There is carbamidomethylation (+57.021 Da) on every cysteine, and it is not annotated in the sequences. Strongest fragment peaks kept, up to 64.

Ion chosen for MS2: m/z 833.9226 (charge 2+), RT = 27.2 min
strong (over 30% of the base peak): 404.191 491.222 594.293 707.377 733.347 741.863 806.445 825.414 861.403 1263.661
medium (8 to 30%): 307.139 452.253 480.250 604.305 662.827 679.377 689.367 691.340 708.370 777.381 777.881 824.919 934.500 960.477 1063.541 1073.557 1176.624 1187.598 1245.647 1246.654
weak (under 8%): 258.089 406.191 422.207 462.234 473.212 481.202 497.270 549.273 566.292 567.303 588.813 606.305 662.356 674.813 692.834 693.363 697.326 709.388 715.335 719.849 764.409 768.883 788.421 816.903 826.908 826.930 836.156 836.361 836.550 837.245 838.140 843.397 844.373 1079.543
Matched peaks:
mz,ion
307.139,y2 +CK
404.191,y3 +P
491.222,y4 +S
604.305,y5 +L
733.347,y6 +E
861.403,y7 +Q
960.477,y8 +V
1073.557,y9 +I
1187.598,y10 +N
662.827,y11 2+ +H
691.340,y12 2+ +G
741.863,y13 2+ +T
777.381,y14 2+ +A
480.250,b5
594.293,b6 +N
707.377,b7 +I
806.445,b8 +V
934.500,b9 +Q
1063.541,b10 +E
1176.624,b11 +L
588.813,b11 2+
1263.661,b12 +S
473.212,y4-H2O
715.335,y6-H2O
843.397,y7-H2O
844.373,y7-NH3
689.367,b7-H2O
1245.647,b12-H2O
679.377,a7
824.919,p-H2O 2+
825.414,p-NH3 2+
258.089,int. PC
422.207,int. GHNI
777.881,y14 2+ isotope
1246.654,b12-H2O isotope
Peptide call: IATGHNIVQELSPCK
Reliability: 99%
Lower-ranked matches: none
PTMs: only the fixed ones; Chemical formula: C71H119N21O23S; Precursor error: -12.1 ppm; Share of listed intensity explained: 84%; Cleavages seen: 13 of 14

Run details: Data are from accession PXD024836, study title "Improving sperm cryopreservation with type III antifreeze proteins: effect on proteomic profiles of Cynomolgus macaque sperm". Recorded for this sample: organism: Macaca fascicularis; material: sperm. The digestion used trypsin. Measured on timsTOF Pro.